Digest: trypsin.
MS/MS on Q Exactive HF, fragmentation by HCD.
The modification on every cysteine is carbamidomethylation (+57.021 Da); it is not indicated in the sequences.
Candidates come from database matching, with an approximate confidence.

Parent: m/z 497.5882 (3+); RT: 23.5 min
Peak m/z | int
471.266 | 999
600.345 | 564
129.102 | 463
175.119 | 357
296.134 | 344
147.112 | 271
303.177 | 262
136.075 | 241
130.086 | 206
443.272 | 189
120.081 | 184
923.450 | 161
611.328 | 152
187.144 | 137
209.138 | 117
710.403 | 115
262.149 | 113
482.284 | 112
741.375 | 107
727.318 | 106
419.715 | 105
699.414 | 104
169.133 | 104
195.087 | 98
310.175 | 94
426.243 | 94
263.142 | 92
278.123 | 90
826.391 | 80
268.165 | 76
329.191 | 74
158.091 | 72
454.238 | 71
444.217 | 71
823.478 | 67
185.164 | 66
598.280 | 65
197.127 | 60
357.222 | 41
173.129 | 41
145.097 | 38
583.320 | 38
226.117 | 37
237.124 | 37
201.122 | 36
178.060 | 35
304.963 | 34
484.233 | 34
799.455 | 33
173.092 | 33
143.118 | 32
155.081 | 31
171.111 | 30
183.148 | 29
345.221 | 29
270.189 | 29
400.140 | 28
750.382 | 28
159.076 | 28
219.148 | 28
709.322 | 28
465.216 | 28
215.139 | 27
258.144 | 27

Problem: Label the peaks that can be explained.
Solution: 147.112 -> y1, 310.175 -> y2, 484.233 -> y4, 598.280 -> y5, 727.318 -> y6, 826.391 -> y7, 923.450 -> y8, 270.189 -> b2, 357.222 -> b3, 471.266 -> b4, 129.102 -> y1-H2O, 130.086 -> y1-NH3, 709.322 -> y6-H2O, 454.238 -> b4-NH3, 443.272 -> a4, 136.075 -> Imm-Y

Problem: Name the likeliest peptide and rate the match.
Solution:
* RLSNPPVENSSYK, 0.99
Probably mixed in: ATLVEHGIR, charge 2, m/z 498.28; its peaks: 173.092 -> b2, 175.119 -> y1, 345.221 -> y3, 482.284 -> y4, 611.328 -> y5, 823.478 -> y7